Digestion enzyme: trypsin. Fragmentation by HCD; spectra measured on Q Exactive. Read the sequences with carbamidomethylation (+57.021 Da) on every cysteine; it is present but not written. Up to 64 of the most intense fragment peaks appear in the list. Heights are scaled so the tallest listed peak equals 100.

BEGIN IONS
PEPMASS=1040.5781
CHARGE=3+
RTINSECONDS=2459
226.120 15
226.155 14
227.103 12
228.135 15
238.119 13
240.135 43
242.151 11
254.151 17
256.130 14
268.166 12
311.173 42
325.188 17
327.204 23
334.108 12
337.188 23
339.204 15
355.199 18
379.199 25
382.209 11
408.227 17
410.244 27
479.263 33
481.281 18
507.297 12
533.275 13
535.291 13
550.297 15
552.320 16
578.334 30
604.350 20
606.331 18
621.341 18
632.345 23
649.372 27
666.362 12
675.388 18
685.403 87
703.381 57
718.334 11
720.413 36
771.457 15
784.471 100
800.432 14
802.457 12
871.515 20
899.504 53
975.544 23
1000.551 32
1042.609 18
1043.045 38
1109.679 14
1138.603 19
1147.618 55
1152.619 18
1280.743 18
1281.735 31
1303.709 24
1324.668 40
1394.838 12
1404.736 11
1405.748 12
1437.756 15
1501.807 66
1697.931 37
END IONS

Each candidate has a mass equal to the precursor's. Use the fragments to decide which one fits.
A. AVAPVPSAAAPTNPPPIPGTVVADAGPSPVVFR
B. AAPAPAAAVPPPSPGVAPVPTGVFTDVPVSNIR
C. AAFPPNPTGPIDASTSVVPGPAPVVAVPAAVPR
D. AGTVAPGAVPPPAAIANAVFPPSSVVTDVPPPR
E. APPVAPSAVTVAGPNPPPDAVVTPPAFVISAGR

Answer: B
Looking at matched b and y ions, we get 3 for A, 15 for B, 0 for C, 0 for D and 0 for E.

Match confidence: 99%
Assignments: 228.135 = internal NI | 238.119 = internal PTG-H2O | 240.135 = b3 | 242.151 = internal AAV | 254.151 = internal PGV | 256.130 = internal PTG | 268.166 = internal AVP | 311.173 = b4 | 325.188 = internal PGVA | 337.188 = internal APAP | 339.204 = internal AAVP | 355.199 = internal VPTG | 379.199 = internal PPPS | 408.227 = b5 | 410.244 = internal PAAAV | 479.263 = b6 | 507.297 = internal PAAAVP | 533.275 = internal PPPSPG | 535.291 = internal PPSPGV | 550.297 = b7 | 621.341 = b8 | 685.403 = y6 | 720.413 = b9 | 784.471 = y7 | 899.504 = y8 | 1000.551 = y9 | 1147.618 = y10 | 1303.709 = y12 | 1501.807 = y14 | 1697.931 = y16